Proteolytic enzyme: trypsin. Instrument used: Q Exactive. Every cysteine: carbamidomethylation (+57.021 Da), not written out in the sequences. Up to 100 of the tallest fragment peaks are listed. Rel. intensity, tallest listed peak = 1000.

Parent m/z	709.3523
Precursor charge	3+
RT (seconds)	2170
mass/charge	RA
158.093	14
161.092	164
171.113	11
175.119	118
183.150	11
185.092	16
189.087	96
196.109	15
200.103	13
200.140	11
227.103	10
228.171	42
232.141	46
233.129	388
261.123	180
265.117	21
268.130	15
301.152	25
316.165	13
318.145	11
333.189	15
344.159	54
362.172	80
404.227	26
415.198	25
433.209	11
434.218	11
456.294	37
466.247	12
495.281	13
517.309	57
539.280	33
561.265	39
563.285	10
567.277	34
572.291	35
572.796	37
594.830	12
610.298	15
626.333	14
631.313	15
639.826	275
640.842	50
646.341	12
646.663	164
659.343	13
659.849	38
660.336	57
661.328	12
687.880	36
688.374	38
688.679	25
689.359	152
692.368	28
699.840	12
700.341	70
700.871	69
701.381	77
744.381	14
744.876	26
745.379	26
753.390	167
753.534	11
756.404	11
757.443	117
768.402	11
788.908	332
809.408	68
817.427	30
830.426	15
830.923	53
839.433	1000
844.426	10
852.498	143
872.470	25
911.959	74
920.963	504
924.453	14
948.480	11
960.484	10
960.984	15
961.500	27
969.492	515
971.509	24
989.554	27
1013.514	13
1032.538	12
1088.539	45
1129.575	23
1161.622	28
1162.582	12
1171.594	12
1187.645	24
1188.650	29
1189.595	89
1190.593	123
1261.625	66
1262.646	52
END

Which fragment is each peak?
175.119 is y1 +R; 333.189 is y3 +GT; 404.227 is y4 +A; 517.309 is y5 +L; 809.408 is y7 +YE; 639.826 is y11^2; 689.359 is y12^2 +V; 753.390 is y13^2 +Q; 788.908 is y14^2 +A; 839.433 is y15^2 +T; 920.963 is y16^2 +Y; 969.492 is y17^2 +P; 646.663 is y17^3; 189.087 is b2 +TS; 158.093 is y1-NH3; 316.165 is y3-NH3; 1261.625 is y11-NH3; 631.313 is y11-NH3^2; 744.381 is y13-H2O^2; 744.876 is y13-NH3^2; 830.426 is y15-H2O^2; 830.923 is y15-NH3^2; 911.959 is y16-H2O^2; 960.484 is y17-H2O^2; 960.984 is y17-NH3^2; 268.130 is b3-H2O; 161.092 is a2; 185.092 is internal-SP; 200.103 is internal-AQ; 233.129 is internal-PY-CO; 261.123 is internal-PY; 265.117 is internal-YT; 301.152 is internal-TAQ; 344.159 is internal-PYT-H2O; 362.172 is internal-PYT; 433.209 is internal-PYTA; 561.265 is internal-PYTAQ; 660.336 is internal-PYTAQV; 745.379 is y13-NH3^2 iso1

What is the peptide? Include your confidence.
* TSPYTAQVPTRDYELAGTR	99%